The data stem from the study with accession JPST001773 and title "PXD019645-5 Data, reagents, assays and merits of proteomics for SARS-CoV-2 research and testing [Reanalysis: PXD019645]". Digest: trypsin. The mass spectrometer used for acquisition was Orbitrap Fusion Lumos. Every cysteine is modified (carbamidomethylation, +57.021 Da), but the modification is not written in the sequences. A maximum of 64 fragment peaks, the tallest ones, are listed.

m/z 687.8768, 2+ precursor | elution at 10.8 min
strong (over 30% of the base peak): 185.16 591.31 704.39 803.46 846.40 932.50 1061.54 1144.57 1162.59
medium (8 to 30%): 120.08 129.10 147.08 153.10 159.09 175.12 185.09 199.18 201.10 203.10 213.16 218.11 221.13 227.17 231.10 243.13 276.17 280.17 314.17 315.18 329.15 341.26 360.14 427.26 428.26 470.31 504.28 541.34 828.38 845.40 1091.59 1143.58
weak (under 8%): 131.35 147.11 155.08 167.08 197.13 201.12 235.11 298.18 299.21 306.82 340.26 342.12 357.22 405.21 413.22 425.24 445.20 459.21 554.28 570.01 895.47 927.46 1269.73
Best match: LVTEEVLSVETR
ID confidence: 99%
Elemental formula: C59H103N15O22
Calculated mass: 1373.7402 Da
Bond coverage: 10 of 11
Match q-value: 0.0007
Precursor neutral mass: 1373.739 Da
Order taken from the database: L1-V2
Annotated peaks: 175.12 = y1+ | 185.16 = a2+ | 201.12 = internal VT | 203.10 = internal TE-CO | 213.16 = b2+ | 231.10 = internal TE | 276.17 = y2+ | 360.14 = internal TEE | 405.21 = y3+ | 425.24 = b4-H2O+ | 459.21 = internal VTEE | 504.28 = y4+ | 554.28 = b5-H2O+ | 591.31 = y5+ | 704.39 = y6+ | 803.46 = y7+ | 932.50 = y8+ | 1061.54 = y9+ | 1144.57 = y10-H2O+ | 1162.59 = y10+